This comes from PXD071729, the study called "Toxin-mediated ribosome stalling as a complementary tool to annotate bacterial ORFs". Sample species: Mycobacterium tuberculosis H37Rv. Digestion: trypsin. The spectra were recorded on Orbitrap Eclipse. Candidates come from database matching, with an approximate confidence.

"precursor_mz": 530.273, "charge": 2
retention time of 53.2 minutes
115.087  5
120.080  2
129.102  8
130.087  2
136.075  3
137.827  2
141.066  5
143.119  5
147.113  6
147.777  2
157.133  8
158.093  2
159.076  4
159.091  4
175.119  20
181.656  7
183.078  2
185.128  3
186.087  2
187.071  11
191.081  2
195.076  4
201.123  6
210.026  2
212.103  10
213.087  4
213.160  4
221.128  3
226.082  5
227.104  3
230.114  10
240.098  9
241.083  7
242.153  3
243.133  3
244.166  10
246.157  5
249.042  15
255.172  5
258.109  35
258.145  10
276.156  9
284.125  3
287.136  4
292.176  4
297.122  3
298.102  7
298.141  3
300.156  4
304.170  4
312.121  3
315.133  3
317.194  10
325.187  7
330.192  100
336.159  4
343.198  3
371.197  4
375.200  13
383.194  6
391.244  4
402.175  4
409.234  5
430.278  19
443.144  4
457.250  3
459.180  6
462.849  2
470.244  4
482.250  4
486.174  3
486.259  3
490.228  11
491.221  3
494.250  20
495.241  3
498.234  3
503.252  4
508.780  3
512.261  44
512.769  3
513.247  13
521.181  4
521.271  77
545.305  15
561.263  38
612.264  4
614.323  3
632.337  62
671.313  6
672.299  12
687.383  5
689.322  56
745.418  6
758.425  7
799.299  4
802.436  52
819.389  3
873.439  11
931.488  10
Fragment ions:
y1 +R: 175.119
y2 +A: 246.157
y3 +A: 317.194
y4 +L: 430.278
y5 +D: 545.305
y6 +S: 632.337
y7 +L: 745.418
y8 +G: 802.436
y9 +E: 931.488
b2 +QE: 258.109
b3 +G: 315.133
y1-NH3: 158.093
y6-H2O: 614.323
b2-H2O: 240.098
b2-NH3: 241.083
b3-H2O: 297.122
b3-NH3: 298.102
b6-H2O: 612.264
a2: 230.114
a3: 287.136
precursor-H2O++: 521.271
int GLS: 258.145
int EGL: 300.156
Ranked matches:
#1 QEGLSDLAAR (90%)
Formula: C43H74N14O17 | Monoisotopic mass: 1058.5356 Da | Intensity explained: 38% | Neutral mass: 1058.531 Da
Probable co-eluting peptide: ADALQADAER (2+), giving b2 187.071, y3 375.200, y4 490.228, y5 561.263, y6 689.322, y8 873.439